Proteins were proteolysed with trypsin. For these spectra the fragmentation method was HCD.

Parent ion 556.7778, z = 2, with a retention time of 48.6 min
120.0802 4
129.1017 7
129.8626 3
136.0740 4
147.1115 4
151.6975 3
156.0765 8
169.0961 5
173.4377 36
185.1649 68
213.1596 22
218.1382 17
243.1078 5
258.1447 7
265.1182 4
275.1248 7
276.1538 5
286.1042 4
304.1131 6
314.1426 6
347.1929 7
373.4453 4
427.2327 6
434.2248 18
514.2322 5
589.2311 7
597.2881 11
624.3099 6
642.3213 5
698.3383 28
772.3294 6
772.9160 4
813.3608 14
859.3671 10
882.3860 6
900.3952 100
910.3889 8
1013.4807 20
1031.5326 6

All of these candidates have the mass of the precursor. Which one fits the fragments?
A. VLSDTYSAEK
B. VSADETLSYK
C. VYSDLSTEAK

A fits best. Matched b and y ion counts: 10 for A, 3 for B and 3 for C.

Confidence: 0.99
Matched peaks:
129.1017,y1-18
136.0740,imm. Y
147.1115,y1
185.1649,a2
213.1596,b2
258.1447,y2-18
265.1182,int. TY
276.1538,y2
286.1042,int. SDT-18
304.1131,int. SDT
347.1929,y3
434.2248,y4
597.2881,y5
698.3383,y6
813.3608,y7
882.3860,y8-18
900.3952,y8
1013.4807,y9